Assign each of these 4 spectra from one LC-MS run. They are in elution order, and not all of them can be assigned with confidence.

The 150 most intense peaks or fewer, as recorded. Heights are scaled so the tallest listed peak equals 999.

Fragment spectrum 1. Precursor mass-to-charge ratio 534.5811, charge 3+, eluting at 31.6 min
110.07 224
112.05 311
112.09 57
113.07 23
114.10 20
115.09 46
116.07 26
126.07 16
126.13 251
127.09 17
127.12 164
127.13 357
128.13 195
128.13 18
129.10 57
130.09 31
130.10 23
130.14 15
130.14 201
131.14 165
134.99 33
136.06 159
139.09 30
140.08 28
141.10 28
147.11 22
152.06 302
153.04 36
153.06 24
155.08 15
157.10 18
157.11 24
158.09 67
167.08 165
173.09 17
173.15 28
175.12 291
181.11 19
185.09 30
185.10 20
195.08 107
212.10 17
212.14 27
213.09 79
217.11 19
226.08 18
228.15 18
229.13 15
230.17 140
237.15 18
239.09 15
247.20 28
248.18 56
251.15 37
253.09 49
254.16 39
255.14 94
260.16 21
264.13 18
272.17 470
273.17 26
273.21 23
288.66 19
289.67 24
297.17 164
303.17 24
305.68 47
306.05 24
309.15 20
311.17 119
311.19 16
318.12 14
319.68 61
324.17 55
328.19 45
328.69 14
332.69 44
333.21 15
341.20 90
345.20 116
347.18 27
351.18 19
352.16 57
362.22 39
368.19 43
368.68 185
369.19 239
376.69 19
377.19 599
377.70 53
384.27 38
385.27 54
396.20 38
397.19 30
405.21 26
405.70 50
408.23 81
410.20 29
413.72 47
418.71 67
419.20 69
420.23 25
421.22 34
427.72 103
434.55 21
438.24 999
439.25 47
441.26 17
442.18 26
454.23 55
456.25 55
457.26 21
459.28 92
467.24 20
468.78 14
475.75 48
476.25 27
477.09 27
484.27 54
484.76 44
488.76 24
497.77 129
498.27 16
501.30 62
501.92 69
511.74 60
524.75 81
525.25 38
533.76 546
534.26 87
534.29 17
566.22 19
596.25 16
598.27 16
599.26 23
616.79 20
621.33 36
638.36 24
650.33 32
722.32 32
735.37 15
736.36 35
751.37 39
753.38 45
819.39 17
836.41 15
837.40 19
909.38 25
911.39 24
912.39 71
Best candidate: [+229.1629]-DRHDTPDPS[+79.9663]PR [80%] / [+229.1629]-DRHDT[+79.9663]PDPSPR [20%]
Same sequence; the site is what is uncertain.
Protein match: BUD13 homolog (BUD13, Q9BRD0) | Residues: 143-153
Matched peaks, assuming the first: 175.12 is y1 | 272.17 is y2 | 345.20 is b1 | 501.30 is b2 | 251.15 is b2++ | 638.36 is b3 | 319.68 is b3++ | 753.38 is b4 | 377.19 is b4++ | 427.72 is b5++ | 476.25 is b6++ | 157.11 is y1-H2O | 158.09 is y1-NH3 | 254.16 is y2-H2O | 255.14 is y2-NH3 | 438.24 is y4-H3PO4 | 650.33 is y6-H3PO4 | 751.37 is y7-H3PO4 | 484.27 is b2-NH3 | 621.33 is b3-NH3 | 311.17 is b3-NH3++ | 735.37 is b4-H2O | 736.36 is b4-NH3 | 368.19 is b4-H2O++ | 368.68 is b4-NH3++ | 836.41 is b5-H2O | 837.40 is b5-NH3 | 418.71 is b5-H2O++ | 419.20 is b5-NH3++ | 467.24 is b6-H2O++ | 524.75 is b7-H2O++ | 525.25 is b7-NH3++ | 616.79 is b9-H3PO4++ | 501.92 is precursor-H3PO4+++ | 185.09 is internal PD-CO | 213.09 is internal PD | 253.09 is internal HD | 110.07 is imm. H | 112.09 is imm. R-NH3 | 230.17 is tag ion | 126.13 is reporter ion | 127.12 is reporter ion | 127.13 is reporter ion | 128.13 is reporter ion | 128.13 is reporter ion | 130.14 is reporter ion | 130.14 is reporter ion | 131.14 is reporter ion | 273.17 is y2 isotope | 377.70 is b4++ isotope | 439.25 is y4-H3PO4 isotope

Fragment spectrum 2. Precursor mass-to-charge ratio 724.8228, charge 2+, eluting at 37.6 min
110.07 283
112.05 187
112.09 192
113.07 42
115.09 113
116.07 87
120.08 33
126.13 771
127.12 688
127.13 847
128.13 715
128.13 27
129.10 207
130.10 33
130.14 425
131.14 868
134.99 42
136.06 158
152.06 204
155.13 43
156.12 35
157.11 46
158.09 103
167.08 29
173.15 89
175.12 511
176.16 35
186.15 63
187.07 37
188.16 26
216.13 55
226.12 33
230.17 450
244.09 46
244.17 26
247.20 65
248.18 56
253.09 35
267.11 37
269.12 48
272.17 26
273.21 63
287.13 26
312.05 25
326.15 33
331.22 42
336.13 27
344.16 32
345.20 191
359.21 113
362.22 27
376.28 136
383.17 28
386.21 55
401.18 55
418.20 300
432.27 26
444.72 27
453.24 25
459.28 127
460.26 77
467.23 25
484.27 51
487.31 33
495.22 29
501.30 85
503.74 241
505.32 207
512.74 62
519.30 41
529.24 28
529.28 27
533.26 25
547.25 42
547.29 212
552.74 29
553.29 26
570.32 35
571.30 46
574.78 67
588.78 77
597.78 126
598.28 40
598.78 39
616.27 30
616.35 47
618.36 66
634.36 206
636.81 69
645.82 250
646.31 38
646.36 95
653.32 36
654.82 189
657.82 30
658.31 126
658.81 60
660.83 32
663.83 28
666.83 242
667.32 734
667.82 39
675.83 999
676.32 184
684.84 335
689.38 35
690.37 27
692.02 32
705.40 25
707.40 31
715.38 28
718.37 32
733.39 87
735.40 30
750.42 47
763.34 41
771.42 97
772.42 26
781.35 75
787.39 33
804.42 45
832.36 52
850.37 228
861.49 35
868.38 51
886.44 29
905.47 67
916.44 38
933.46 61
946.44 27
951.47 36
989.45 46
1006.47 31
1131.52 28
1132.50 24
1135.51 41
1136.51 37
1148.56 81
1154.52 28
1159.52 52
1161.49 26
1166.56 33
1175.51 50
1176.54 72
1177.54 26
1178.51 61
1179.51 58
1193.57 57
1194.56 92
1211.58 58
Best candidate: [+229.1629]-DRSFS[+79.9663]EGGER [80%] / [+229.1629]-DRS[+79.9663]FSEGGER [15%]
Same sequence; the site is what is uncertain.
Protein match: mRNA decay activator protein ZFP36L1 (ZFP36L1, Q07352) | Residues: 88-97
Matched peaks, assuming the first: 175.12 is y1 | 418.20 is y4 | 547.25 is y5 | 345.20 is b1 | 501.30 is b2 | 735.40 is b4 | 157.11 is y1-H2O | 158.09 is y1-NH3 | 287.13 is y2-NH3 | 344.16 is y3-NH3 | 401.18 is y4-NH3 | 529.24 is y5-H2O | 616.27 is y6-H3PO4 | 763.34 is y7-H3PO4 | 850.37 is y8-H3PO4 | 1006.47 is y9-H3PO4 | 503.74 is y9-H3PO4++ | 484.27 is b2-NH3 | 570.32 is b3-H2O | 571.30 is b3-NH3 | 718.37 is b4-NH3 | 804.42 is b5-H3PO4 | 933.46 is b6-H3PO4 | 467.23 is b6-H3PO4++ | 1176.54 is b9-H3PO4 | 588.78 is b9-H3PO4++ | 707.40 is a4 | 675.83 is precursor-H3PO4++ | 244.09 is internal EGG | 112.09 is imm. R-NH3 | 120.08 is imm. F | 230.17 is tag ion | 126.13 is reporter ion | 127.12 is reporter ion | 127.13 is reporter ion | 128.13 is reporter ion | 128.13 is reporter ion | 130.14 is reporter ion | 131.14 is reporter ion | 1177.54 is b9-H3PO4 isotope

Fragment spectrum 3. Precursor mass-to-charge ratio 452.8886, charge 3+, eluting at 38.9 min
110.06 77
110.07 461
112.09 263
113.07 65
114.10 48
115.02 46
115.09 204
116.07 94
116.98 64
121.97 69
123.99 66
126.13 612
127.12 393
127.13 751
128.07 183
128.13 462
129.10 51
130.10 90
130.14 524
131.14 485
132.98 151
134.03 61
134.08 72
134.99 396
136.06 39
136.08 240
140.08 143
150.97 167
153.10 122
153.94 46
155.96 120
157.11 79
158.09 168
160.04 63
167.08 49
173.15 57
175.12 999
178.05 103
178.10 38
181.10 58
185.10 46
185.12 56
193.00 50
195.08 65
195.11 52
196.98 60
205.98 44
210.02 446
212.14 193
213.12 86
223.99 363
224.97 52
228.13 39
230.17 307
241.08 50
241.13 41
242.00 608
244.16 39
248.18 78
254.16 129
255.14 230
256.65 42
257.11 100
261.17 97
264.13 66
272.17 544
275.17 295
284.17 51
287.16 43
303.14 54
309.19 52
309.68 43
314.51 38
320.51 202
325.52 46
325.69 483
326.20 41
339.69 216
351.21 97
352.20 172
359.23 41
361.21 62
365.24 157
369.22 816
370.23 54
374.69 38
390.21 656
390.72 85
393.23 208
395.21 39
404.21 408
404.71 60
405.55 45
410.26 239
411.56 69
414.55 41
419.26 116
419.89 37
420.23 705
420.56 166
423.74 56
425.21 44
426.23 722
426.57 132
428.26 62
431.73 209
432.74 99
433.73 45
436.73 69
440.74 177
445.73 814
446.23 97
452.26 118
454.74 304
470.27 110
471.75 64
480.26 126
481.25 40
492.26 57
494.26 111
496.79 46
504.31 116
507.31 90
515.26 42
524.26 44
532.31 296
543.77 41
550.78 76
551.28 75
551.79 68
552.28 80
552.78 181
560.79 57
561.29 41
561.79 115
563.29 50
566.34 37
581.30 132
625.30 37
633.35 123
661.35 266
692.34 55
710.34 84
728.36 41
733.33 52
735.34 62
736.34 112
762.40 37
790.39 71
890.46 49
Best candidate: [+229.1629]-YREET[+79.9663]PPR [99%]
Protein match: Histone-lysine N-methyltransferase SETDB2 (SETDB2, Q96T68) | Residues: 564-571 | Order not fixed by the main ion series: none
Matched peaks: 175.12 is y1 | 272.17 is y2 | 369.22 is y3 | 185.12 is y3++ | 393.23 is b1 | 275.17 is b2++ | 339.69 is b3++ | 404.21 is b4++ | 157.11 is y1-H2O | 158.09 is y1-NH3 | 254.16 is y2-H2O | 255.14 is y2-NH3 | 351.21 is y3-H2O | 352.20 is y3-NH3 | 581.30 is y5-H3PO4 | 710.34 is y6-H3PO4 | 433.73 is y7-H3PO4++ | 532.31 is b2-NH3 | 661.35 is b3-NH3 | 790.39 is b4-NH3 | 395.21 is b4-H2O++ | 890.46 is b5-H3PO4 | 445.73 is b5-H3PO4++ | 494.26 is b6-H3PO4++ | 365.24 is a1 | 420.23 is precursor-H3PO4+++ | 112.09 is imm. R-NH3 | 136.08 is imm. Y | 230.17 is tag ion | 126.13 is reporter ion | 127.12 is reporter ion | 127.13 is reporter ion | 128.13 is reporter ion | 130.14 is reporter ion | 131.14 is reporter ion | 370.23 is y3 isotope | 404.71 is b4++ isotope | 420.56 is precursor-H3PO4+++ isotope | 446.23 is b5-H3PO4++ isotope

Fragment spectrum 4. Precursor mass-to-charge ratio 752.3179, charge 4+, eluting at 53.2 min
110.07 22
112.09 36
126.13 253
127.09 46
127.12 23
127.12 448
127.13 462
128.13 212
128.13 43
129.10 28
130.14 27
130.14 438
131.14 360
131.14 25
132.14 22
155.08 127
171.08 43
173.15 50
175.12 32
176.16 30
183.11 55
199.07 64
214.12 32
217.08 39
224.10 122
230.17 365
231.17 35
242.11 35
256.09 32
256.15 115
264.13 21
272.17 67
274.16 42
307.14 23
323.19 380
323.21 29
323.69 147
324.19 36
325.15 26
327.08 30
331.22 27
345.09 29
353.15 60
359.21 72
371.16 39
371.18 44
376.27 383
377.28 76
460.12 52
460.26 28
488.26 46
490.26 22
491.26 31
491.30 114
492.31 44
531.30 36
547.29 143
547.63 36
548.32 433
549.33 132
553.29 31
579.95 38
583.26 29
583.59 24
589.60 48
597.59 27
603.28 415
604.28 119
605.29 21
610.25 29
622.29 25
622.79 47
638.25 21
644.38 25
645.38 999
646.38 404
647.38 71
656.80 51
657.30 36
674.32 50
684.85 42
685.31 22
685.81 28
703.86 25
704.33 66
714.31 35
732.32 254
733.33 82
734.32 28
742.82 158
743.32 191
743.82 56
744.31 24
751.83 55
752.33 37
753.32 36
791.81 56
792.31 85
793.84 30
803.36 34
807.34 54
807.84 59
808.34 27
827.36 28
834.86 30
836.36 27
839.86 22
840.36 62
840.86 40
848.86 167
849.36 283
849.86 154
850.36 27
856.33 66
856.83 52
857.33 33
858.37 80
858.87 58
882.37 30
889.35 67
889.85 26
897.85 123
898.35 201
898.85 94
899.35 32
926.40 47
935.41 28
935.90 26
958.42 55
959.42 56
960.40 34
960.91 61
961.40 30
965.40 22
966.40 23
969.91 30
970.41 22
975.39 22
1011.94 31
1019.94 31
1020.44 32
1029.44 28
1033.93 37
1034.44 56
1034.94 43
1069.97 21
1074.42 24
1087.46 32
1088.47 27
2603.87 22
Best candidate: [+229.1629]-EEDEPEERS[+79.9663]GDET[+79.9663]PGSEVPGDK[+229.1629] [95%]
Protein match: Heterogeneous nuclear ribonucleoprotein U-like protein 2 (HNRNPUL2, Q1KMD3) | Residues: 153-174 | Order not fixed by the main ion series: P5-E6, R8-D11, T13-V18
Matched peaks: 376.27 is y1 | 491.30 is y2 | 548.32 is y3 | 645.38 is y4 | 323.19 is y4++ | 960.40 is y15++ | 359.21 is b1 | 488.26 is b2 | 603.28 is b3 | 732.32 is b4 | 958.42 is b6 | 1087.46 is b7 | 791.81 is b11++ | 856.33 is b12++ | 531.30 is y3-NH3 | 714.31 is b4-H2O | 656.80 is b9-H3PO4++ | 685.31 is b10-H3PO4++ | 742.82 is b11-H3PO4++ | 807.34 is b12-H3PO4++ | 897.85 is b13-H3PO4++ | 331.22 is a1 | 460.26 is a2 | 704.33 is a4 | 127.09 is internal PG-CO | 155.08 is internal PG | 199.07 is internal SE-H2O | 217.08 is internal SE | 224.10 is internal PGS-H2O | 242.11 is internal PGS | 371.16 is internal PGSE | 112.09 is imm. R-NH3 | 230.17 is tag ion | 126.13 is reporter ion | 127.12 is reporter ion | 127.12 is reporter ion | 127.13 is reporter ion | 128.13 is reporter ion | 128.13 is reporter ion | 130.14 is reporter ion | 130.14 is reporter ion | 131.14 is reporter ion | 131.14 is reporter ion | 132.14 is reporter ion isotope | 231.17 is tag ion isotope | 323.69 is y4++ isotope | 324.19 is y4++ 2nd isotope | 377.28 is y1 isotope | 492.31 is y2 isotope | 549.33 is y3 isotope | 604.28 is b3 isotope | 605.29 is b3 2nd isotope | 646.38 is y4 isotope | 647.38 is y4 2nd isotope | 657.30 is b9-H3PO4++ isotope | 685.81 is b10-H3PO4++ isotope | 733.33 is b4 isotope | 743.32 is b11-H3PO4++ isotope | 743.82 is b11-H3PO4++ 2nd isotope | 792.31 is b11++ isotope | 807.84 is b12-H3PO4++ isotope | 808.34 is b12-H3PO4++ 2nd isotope | 856.83 is b12++ isotope | 857.33 is b12++ 2nd isotope | 898.35 is b13-H3PO4++ isotope | 898.85 is b13-H3PO4++ 2nd isotope | 899.35 is b13-H3PO4++ 3rd isotope | 959.42 is b6 isotope | 960.91 is y15++ isotope | 961.40 is y15++ 2nd isotope | 1088.47 is b7 isotope

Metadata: Organism(s): Homo sapiens. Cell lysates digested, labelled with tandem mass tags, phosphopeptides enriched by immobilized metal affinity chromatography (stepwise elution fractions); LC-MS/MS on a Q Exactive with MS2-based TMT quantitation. Proteins were digested with trypsin. The spectra were recorded on Q Exactive.